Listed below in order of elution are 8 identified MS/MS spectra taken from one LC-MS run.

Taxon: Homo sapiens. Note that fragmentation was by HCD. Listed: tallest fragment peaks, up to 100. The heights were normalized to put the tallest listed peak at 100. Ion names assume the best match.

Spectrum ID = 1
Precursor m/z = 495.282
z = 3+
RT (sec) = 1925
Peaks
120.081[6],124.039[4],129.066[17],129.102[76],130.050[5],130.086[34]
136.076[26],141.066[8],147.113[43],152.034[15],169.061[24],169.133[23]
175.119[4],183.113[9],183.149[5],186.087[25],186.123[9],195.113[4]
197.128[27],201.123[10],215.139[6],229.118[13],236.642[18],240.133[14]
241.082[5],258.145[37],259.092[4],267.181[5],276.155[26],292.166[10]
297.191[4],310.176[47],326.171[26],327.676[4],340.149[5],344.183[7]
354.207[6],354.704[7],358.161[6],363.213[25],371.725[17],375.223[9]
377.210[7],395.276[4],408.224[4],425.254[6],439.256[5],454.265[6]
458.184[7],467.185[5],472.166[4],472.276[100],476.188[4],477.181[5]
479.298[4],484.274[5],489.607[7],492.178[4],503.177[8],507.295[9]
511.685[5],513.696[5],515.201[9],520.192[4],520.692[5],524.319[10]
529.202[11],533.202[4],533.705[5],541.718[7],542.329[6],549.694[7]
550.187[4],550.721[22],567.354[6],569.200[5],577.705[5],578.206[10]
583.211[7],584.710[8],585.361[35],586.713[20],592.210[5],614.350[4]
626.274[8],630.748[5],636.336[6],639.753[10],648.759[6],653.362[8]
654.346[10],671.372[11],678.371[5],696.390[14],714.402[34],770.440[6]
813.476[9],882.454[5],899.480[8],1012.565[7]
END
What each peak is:
| m/z | ion |
|---|---|
| 147.113 | y1 |
| 276.155 | y2 |
| 375.223 | y3 |
| 472.276 | y4 |
| 236.642 | y4^2+ |
| 585.361 | y5 |
| 714.402 | y6 |
| 813.476 | y7 |
| 678.371 | y12^2+ |
| 186.123 | b2 |
| 542.329 | b5 |
| 671.372 | b6 |
| 770.440 | b7 |
| 899.480 | b8 |
| 1012.565 | b9 |
| 129.102 | y1-H2O |
| 130.086 | y1-NH3 |
| 258.145 | y2-H2O |
| 454.265 | y4-H2O |
| 567.354 | y5-H2O |
| 696.390 | y6-H2O |
| 297.191 | b3-NH3 |
| 395.276 | b4-H2O |
| 524.319 | b5-H2O |
| 653.362 | b6-H2O |
| 654.346 | b6-NH3 |
| 327.676 | b6-NH3^2+ |
| 377.210 | b7-NH3^2+ |
| 882.454 | b8-NH3 |
| 489.607 | prec-NH3^3+ |
| 326.171 | int(PVE) |
| 340.149 | int(VEE-H2O) |
| 358.161 | int(VEE) |
| 439.256 | int(VELP) |
Top candidate: KGKVEEVELPVEK [99%]
Intensity explained: 49%

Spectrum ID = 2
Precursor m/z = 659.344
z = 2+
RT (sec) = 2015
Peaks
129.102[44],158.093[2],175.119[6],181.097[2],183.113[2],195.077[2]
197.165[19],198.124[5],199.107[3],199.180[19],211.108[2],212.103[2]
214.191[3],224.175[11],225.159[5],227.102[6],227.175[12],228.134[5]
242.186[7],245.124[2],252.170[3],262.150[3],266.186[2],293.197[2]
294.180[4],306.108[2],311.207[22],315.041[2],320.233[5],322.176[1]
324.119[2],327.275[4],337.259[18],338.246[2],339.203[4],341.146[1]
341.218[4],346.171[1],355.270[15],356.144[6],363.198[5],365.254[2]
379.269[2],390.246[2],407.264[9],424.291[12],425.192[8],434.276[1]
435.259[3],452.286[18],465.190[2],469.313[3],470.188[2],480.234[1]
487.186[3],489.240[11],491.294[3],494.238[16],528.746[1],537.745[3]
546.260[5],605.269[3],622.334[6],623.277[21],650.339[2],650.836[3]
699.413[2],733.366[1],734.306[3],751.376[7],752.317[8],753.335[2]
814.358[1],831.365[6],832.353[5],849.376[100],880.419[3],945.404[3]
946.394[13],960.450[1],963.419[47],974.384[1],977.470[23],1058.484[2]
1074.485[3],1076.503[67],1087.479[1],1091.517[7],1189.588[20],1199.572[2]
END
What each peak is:
| m/z | ion |
|---|---|
| 175.119 | y1 |
| 262.150 | y2 |
| 363.198 | y3 |
| 494.238 | y4 |
| 623.277 | y5 |
| 752.317 | y6 |
| 849.376 | y7 |
| 425.192 | y7^2+ |
| 963.419 | y8 |
| 1076.503 | y9 |
| 1189.588 | y10 |
| 242.186 | b2 |
| 355.270 | b3 |
| 469.313 | b4 |
| 158.093 | y1-NH3 |
| 245.124 | y2-NH3 |
| 346.171 | y3-NH3 |
| 605.269 | y5-H2O |
| 734.306 | y6-H2O |
| 831.365 | y7-H2O |
| 832.353 | y7-NH3 |
| 945.404 | y8-H2O |
| 946.394 | y8-NH3 |
| 1058.484 | y9-H2O |
| 224.175 | b2-H2O |
| 225.159 | b2-NH3 |
| 337.259 | b3-H2O |
| 338.246 | b3-NH3 |
| 452.286 | b4-NH3 |
| 339.203 | b6-H2O^2+ |
| 214.191 | a2 |
| 327.275 | a3 |
| 650.339 | prec-H2O^2+ |
| 650.836 | prec-NH3^2+ |
| 199.107 | int(PE-CO) |
| 199.180 | int(LL-CO) |
| 212.103 | int(NP) |
| 227.102 | int(PE) |
| 227.175 | int(LL) |
| 228.134 | int(LN) |
| 341.146 | int(NPE) |
| 341.218 | int(LLN) |
| 356.144 | int(PEE) |
| 470.188 | int(NPEE) |
| 487.186 | int(PEEM) |
Top candidate: KLLNPEEMTSR [99%]
Intensity explained: 68%
Protein match: Protein arginine N-methyltransferase 8 (PRMT8, Q9NR22)
Location: 63-73

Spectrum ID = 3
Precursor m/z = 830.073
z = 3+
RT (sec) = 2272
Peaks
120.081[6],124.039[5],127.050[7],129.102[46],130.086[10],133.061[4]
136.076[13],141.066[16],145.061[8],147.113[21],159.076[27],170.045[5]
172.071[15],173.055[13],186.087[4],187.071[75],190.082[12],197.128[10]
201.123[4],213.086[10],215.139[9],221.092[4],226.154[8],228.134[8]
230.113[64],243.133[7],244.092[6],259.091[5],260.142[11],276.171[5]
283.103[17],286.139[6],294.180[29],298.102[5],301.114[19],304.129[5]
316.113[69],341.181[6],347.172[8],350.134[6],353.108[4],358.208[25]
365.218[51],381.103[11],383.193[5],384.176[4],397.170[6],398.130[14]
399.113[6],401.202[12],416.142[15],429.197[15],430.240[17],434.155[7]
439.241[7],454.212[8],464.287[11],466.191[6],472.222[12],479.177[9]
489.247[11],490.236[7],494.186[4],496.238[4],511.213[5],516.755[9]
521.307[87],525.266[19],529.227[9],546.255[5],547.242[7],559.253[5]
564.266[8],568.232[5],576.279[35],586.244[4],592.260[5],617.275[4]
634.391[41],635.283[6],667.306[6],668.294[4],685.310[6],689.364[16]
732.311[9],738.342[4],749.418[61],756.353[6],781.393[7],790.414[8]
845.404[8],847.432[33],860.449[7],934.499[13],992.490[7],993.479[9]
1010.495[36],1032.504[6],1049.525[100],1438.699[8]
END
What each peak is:
| m/z | ion |
|---|---|
| 147.113 | y1 |
| 294.180 | y2 |
| 365.218 | y3 |
| 464.287 | y4 |
| 521.307 | y5 |
| 634.391 | y6 |
| 749.418 | y7 |
| 439.241 | y8^2+ |
| 934.499 | y9 |
| 129.102 | y1-H2O |
| 130.086 | y1-NH3 |
| 276.171 | y2-H2O |
| 860.449 | y8-NH3 |
| 430.240 | y8-H2O^2+ |
| 301.114 | b2-H2O |
| 228.134 | int(GVA) |
| 286.139 | int(DLG) |
| 120.081 | immonium F |
| 136.076 | immonium Y |
Top candidate: (ac)-FESDEVELSYAKNGQDLGVAFK [90%]
Intensity explained: 31%
Protein match: Heterogeneous nuclear ribonucleoprotein U (HNRNPU, Q00839)
Location: 412-433

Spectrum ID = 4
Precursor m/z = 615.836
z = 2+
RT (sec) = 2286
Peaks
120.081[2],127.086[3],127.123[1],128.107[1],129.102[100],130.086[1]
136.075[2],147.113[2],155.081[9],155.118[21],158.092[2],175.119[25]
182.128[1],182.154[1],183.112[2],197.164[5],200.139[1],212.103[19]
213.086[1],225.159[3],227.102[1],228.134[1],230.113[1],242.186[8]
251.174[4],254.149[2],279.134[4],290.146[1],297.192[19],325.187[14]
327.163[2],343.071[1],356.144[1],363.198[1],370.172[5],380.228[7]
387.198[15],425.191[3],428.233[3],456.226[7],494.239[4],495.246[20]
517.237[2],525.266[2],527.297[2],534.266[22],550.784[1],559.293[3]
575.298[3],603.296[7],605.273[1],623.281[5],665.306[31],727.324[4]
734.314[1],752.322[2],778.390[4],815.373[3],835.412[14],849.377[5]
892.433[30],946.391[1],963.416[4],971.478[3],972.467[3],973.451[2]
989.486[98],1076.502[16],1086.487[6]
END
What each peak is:
| m/z | ion |
|---|---|
| 175.119 | y1 |
| 290.146 | y2 |
| 387.198 | y3 |
| 534.266 | y4 |
| 665.306 | y5 |
| 778.390 | y6 |
| 835.412 | y7 |
| 892.433 | y8 |
| 989.486 | y9 |
| 495.246 | y9^2+ |
| 559.293 | y10^2+ |
| 242.186 | b2 |
| 158.092 | y1-NH3 |
| 370.172 | y3-NH3 |
| 517.237 | y4-NH3 |
| 971.478 | y9-H2O |
| 972.467 | y9-NH3 |
| 550.784 | y10-NH3^2+ |
| 225.159 | b2-NH3 |
| 127.086 | int(PG-CO) |
| 155.081 | int(PG) |
| 212.103 | int(PGG) |
| 213.086 | int(PD) |
| 228.134 | int(GGL) |
| 325.187 | int(PGGL) |
| 456.226 | int(PGGLM) |
| 603.296 | int(PGGLMF) |
| 120.081 | immonium F |
Top candidate: LKPGGLMFPDR [99%]
Intensity explained: 59%
Protein match: Protein arginine N-methyltransferase 8 (PRMT8, Q9NR22)
Location: 208-218

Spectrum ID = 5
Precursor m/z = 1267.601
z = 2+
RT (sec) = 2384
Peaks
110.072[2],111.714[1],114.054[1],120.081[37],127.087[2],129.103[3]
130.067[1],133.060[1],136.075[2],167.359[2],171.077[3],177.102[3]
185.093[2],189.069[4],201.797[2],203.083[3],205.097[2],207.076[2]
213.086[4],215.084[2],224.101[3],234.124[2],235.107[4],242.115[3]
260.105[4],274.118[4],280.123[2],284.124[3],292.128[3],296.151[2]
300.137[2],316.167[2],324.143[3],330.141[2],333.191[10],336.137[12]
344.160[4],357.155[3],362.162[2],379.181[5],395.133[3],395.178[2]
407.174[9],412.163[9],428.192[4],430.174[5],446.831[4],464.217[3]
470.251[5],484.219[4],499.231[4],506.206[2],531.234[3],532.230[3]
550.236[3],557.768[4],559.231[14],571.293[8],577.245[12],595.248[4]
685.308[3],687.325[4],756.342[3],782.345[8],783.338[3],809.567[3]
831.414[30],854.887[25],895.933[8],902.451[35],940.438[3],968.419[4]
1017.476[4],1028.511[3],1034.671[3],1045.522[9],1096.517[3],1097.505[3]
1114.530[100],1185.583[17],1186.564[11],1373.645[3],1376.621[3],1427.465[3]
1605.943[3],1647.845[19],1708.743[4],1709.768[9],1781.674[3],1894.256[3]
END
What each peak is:
| m/z | ion |
|---|---|
| 333.191 | y2 |
| 470.251 | y3 |
| 571.293 | y4 |
| 831.414 | y6 |
| 902.451 | y7 |
| 1017.476 | y8 |
| 1114.530 | y9 |
| 1373.645 | y12 |
| 687.325 | y12^2+ |
| 854.887 | y15^2+ |
| 129.103 | y1-H2O |
| 316.167 | y2-NH3 |
| 1096.517 | y9-H2O |
| 1097.505 | y9-NH3 |
| 1186.564 | y20-H2O^2+ |
| 177.102 | int(GF-CO) |
| 185.093 | int(PD-CO) |
| 189.069 | int(MG) |
| 205.097 | int(GF) |
| 213.086 | int(PD) |
| 235.107 | int(FS) |
| 274.118 | int(GFS-H2O) |
| 284.124 | int(APD) |
| 292.128 | int(GFS) |
| 296.151 | int(HW-CO) |
| 324.143 | int(HW) |
| 336.137 | int(MGF) |
| 499.231 | int(PYTH) |
| 685.308 | int(PYTHW) |
| 110.072 | immonium H |
| 120.081 | immonium F |
| 136.075 | immonium Y |
Top candidate: (carb)-TKC(cam)HKKMGFSTAPDAPYTHWK [99%]
Intensity explained: 58%
Protein match: Protein arginine N-methyltransferase 8 (PRMT8, Q9NR22)
Location: 316-336

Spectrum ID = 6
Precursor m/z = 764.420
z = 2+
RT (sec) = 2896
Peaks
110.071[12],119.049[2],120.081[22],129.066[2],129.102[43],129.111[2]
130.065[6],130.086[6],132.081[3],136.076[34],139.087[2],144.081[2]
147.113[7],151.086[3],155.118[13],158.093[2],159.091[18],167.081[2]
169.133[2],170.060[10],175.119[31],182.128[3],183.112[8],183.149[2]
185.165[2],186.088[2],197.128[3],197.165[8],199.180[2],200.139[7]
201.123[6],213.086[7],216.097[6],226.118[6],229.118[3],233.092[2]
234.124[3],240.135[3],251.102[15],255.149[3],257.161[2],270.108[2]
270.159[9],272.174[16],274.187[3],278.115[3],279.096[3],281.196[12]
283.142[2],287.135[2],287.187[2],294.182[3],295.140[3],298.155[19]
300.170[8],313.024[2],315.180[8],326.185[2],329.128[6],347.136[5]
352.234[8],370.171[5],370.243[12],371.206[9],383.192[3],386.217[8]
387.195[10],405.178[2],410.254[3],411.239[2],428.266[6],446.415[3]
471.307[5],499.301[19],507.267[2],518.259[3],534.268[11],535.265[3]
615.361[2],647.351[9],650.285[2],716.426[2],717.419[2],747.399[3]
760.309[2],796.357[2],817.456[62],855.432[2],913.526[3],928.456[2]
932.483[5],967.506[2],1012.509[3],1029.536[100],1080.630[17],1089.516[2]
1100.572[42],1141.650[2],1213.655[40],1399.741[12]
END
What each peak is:
| m/z | ion |
|---|---|
| 175.119 | y1 |
| 387.195 | y3 |
| 534.268 | y4 |
| 647.351 | y5 |
| 817.456 | y7 |
| 932.483 | y8 |
| 1029.536 | y9 |
| 1100.572 | y10 |
| 1213.655 | y11 |
| 1399.741 | y12 |
| 315.180 | b2 |
| 428.266 | b3 |
| 499.301 | b4 |
| 1141.650 | b10 |
| 158.093 | y1-NH3 |
| 370.171 | y3-NH3 |
| 1012.509 | y9-NH3 |
| 298.155 | b2-NH3 |
| 410.254 | b3-H2O |
| 411.239 | b3-NH3 |
| 287.187 | a2 |
| 471.307 | a4 |
| 213.086 | int(PD) |
| 270.108 | int(PDG) |
| 272.174 | int(WL-CO) |
| 300.170 | int(WL) |
| 371.206 | int(WLA) |
| 383.192 | int(PDGL) |
| 120.081 | immonium F |
| 159.091 | immonium W |
Top candidate: KWLAPDGLIFPDR [99%]
Intensity explained: 56%
Protein match: Protein arginine N-methyltransferase 1 (PRMT1, Q99873)
Location: 183-195

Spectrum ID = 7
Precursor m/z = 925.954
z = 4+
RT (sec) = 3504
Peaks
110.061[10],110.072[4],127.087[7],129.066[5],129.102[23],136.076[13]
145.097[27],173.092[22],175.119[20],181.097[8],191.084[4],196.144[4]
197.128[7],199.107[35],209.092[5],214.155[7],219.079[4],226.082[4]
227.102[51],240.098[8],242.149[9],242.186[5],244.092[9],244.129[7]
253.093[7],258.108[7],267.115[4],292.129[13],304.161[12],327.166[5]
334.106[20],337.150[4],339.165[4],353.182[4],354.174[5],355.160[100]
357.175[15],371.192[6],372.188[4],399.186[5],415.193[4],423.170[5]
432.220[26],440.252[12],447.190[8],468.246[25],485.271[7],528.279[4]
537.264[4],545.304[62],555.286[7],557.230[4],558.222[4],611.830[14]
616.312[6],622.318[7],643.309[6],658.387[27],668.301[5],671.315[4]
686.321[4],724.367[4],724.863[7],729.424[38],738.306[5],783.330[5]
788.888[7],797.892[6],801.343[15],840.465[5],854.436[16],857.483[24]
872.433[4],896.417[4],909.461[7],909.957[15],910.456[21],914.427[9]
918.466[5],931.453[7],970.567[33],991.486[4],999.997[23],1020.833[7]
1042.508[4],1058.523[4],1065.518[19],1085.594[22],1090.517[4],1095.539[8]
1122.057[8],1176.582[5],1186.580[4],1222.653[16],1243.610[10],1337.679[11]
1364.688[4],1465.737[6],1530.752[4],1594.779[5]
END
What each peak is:
| m/z | ion |
|---|---|
| 175.119 | y1 |
| 304.161 | y2 |
| 432.220 | y3 |
| 545.304 | y4 |
| 658.387 | y5 |
| 729.424 | y6 |
| 857.483 | y7 |
| 970.567 | y8 |
| 1085.594 | y9 |
| 1222.653 | y10 |
| 611.830 | y10^2+ |
| 1337.679 | y11 |
| 1465.737 | y12 |
| 1594.779 | y13 |
| 797.892 | y13^2+ |
| 854.436 | y14^2+ |
| 918.466 | y15^2+ |
| 999.997 | y16^2+ |
| 1065.518 | y17^2+ |
| 1122.057 | y18^2+ |
| 1186.580 | y19^2+ |
| 1243.610 | y20^2+ |
| 1530.752 | y25^2+ |
| 1020.833 | y25^3+ |
| 1058.523 | y26^3+ |
| 1176.582 | y29^3+ |
| 173.092 | b2 |
| 399.186 | b4 |
| 415.193 | y3-NH3 |
| 528.279 | y4-NH3 |
| 724.367 | y12-H2O^2+ |
| 724.863 | y12-NH3^2+ |
| 788.888 | y13-H2O^2+ |
| 909.461 | y15-H2O^2+ |
| 909.957 | y15-NH3^2+ |
| 991.486 | y16-NH3^2+ |
| 622.318 | b6-H2O |
| 145.097 | a2 |
| 242.149 | a3 |
| 371.192 | a4 |
| 181.097 | int(TP-H2O) |
| 191.084 | int(SM-CO) |
| 199.107 | int(TP) |
| 209.092 | int(PE-H2O) |
| 219.079 | int(SM) |
| 226.082 | int(NE-H2O) |
| 227.102 | int(PE) |
| 240.098 | int(EQ-H2O) |
| 242.186 | int(LK) |
| 244.092 | int(NE) |
| 253.093 | int(DH) |
| 258.108 | int(EQ) |
| 292.129 | int(YQ) |
| 334.106 | int(SMD) |
| 337.150 | int(PEQ-H2O) |
| 339.165 | int(NEL-H2O) |
| 355.160 | int(PEQ) |
| 357.175 | int(NEL) |
| 372.188 | int(KNE) |
| 423.170 | int(MYQ) |
| 447.190 | int(ISMD) |
| 468.246 | int(PEQI) |
| 485.271 | int(LKNE) |
| 686.321 | int(PEQISM) |
| 110.072 | immonium H |
| 136.076 | immonium Y |
| 910.456 | y15-NH3^2+ M+1 |
Top candidate: ATPEQISMDLKNELMYQLEQDHDLQAILQER picked at isotope +1 [90%]
Intensity explained: 82%
Protein match: ATP-dependent RNA helicase A (DHX9, Q08211)
Location: 355-385

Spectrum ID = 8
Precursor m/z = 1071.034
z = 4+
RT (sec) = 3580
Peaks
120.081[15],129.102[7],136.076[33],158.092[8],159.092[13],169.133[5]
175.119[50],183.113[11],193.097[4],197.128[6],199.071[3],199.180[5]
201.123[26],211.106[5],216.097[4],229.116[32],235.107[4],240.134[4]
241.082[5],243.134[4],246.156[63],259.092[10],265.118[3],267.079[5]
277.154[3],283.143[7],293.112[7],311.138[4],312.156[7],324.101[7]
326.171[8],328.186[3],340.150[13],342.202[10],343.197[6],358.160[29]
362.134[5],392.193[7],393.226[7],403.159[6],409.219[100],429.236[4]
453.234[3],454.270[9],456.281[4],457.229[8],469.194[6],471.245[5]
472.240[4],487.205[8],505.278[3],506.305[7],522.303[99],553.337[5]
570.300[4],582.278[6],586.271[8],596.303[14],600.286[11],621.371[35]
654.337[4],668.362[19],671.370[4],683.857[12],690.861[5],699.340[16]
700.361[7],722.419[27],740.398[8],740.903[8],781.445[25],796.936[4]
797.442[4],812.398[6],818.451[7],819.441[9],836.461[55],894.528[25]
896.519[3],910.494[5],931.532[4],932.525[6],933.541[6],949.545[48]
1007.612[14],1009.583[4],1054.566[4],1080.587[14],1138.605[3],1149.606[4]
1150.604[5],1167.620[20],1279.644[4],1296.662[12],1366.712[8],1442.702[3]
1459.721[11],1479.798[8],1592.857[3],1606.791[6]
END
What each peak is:
| m/z | ion |
|---|---|
| 175.119 | y1 |
| 246.156 | y2 |
| 409.219 | y3 |
| 522.303 | y4 |
| 621.371 | y5 |
| 722.419 | y6 |
| 836.461 | y7 |
| 949.545 | y8 |
| 1080.587 | y9 |
| 1167.620 | y10 |
| 1296.662 | y11 |
| 1459.721 | y12 |
| 1606.791 | y13 |
| 259.092 | b2 |
| 358.160 | b3 |
| 487.205 | b4 |
| 600.286 | b5 |
| 158.092 | y1-NH3 |
| 392.193 | y3-NH3 |
| 505.278 | y4-NH3 |
| 818.451 | y7-H2O |
| 819.441 | y7-NH3 |
| 931.532 | y8-H2O |
| 932.525 | y8-NH3 |
| 1149.606 | y10-H2O |
| 1279.644 | y11-NH3 |
| 1442.702 | y12-NH3 |
| 241.082 | b2-H2O |
| 340.150 | b3-H2O |
| 469.194 | b4-H2O |
| 582.278 | b5-H2O |
| 169.133 | int(PV-CO) |
| 183.113 | int(IS-H2O) |
| 197.128 | int(PV) |
| 201.123 | int(IS) |
| 211.106 | int(EV-H2O) |
| 216.097 | int(NT) |
| 229.116 | int(EV) |
| 235.107 | int(YA) |
| 243.134 | int(EL) |
| 265.118 | int(YE-CO) |
| 277.154 | int(LY) |
| 283.143 | int(FY-CO) |
| 293.112 | int(YE) |
| 311.138 | int(FY) |
| 324.101 | int(YC(cam)) |
| 326.171 | int(PVE) |
| 328.186 | int(VDI) |
| 342.202 | int(VEL) |
| 403.159 | int(SEW) |
| 471.245 | int(EVEL) |
| 120.081 | immonium F |
| 136.076 | immonium Y |
| 159.092 | immonium W |
| 1150.604 | y10-H2O M+1 |
Top candidate: EEVELPVEK(ac)VDIIISEWMGYC(cam)LFYESMLNTVLYAR [90%]
Intensity explained: 73%
Protein match: Protein arginine N-methyltransferase 1 (PRMT1, Q99873)
Location: 147-181